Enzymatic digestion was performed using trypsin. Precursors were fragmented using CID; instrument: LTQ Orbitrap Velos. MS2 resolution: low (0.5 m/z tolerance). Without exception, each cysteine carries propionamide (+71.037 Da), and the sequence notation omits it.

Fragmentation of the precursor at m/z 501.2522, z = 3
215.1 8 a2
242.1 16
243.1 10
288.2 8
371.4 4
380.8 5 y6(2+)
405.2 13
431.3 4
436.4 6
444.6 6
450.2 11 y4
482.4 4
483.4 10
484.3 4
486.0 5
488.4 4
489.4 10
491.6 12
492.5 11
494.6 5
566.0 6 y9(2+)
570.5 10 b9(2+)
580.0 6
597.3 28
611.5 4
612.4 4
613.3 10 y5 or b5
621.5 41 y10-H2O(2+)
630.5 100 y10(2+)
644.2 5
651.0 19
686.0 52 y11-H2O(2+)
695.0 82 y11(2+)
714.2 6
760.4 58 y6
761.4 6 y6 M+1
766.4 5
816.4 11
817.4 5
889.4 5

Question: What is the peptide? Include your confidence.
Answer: IEEKIEFYSSEK
ID confidence: confident, 98%
Lower-ranked matches: nothing close

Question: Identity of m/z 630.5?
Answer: The annotation at m/z 630.5 is y10(2+), which stands for the last 10 residues (EKIEFYSSEK), charge 2+.

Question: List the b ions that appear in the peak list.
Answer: b9.